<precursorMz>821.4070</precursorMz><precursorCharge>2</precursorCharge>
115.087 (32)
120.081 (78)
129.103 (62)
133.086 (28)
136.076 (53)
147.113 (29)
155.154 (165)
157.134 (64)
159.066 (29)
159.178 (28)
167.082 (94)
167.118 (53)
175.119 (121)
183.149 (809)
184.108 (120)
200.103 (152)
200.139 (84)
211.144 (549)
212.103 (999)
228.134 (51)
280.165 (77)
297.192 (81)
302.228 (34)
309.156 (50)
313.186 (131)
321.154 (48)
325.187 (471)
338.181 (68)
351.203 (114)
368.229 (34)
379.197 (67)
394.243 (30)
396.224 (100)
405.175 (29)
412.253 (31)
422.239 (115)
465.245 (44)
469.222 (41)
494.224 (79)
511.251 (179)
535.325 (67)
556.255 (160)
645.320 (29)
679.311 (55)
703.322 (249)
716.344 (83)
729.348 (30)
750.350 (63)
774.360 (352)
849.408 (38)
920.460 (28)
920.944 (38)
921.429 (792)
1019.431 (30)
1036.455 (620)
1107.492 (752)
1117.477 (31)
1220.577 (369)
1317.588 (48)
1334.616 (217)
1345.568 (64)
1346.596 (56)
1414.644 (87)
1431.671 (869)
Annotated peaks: int(PN) = 212.103, y12 = 1431.671, a2 = 183.149, y7 = 921.429, y9 = 1107.492, y8 = 1036.455, b2 = 211.144, int(PNL) = 325.187, y10 = 1220.577, y6 = 774.360, y5 = 703.322, y11 = 1334.616, int(PNLAD) = 511.251, y4 = 556.255, y1 = 175.119, int(PN-CO) = 184.108, b4 = 422.239, int(APNL) = 396.224, y12-NH3 = 1414.644, int(NL-CO) = 200.139, y12(2+) = 716.344, Imm-F = 120.081, y2 = 338.181, b5 = 535.325, Imm-Y = 136.076, int(NL) = 228.134, y11-NH3 = 1317.588, y2-NH3 = 321.154, y3 = 469.222, y8-NH3 = 1019.431, a4 = 394.243, int(ADFA) = 405.175
Putative peptide: (+26.02)-IAPNLADFAFSMYR
Conf.: probable, 85%
Not ruled out: nothing close
Calculated monoisotopic mass: 1640.8021 Da | Precursor mass error: -1.6 ppm | Cleavages seen: 12 of 13 | Precursor neutral mass: 1640.799 Da

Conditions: organism=Ursus arctos arctos. Plasma proteomics of wild subadult Scandinavian brown bears sampled during hibernation (winter) and in the active state (summer). Paired winter and summer samples from the same bears allow identification of proteins linked to hibernation physiology. Proteins were proteolysed with trypsin. Acquired on Q Exactive HF with HCD.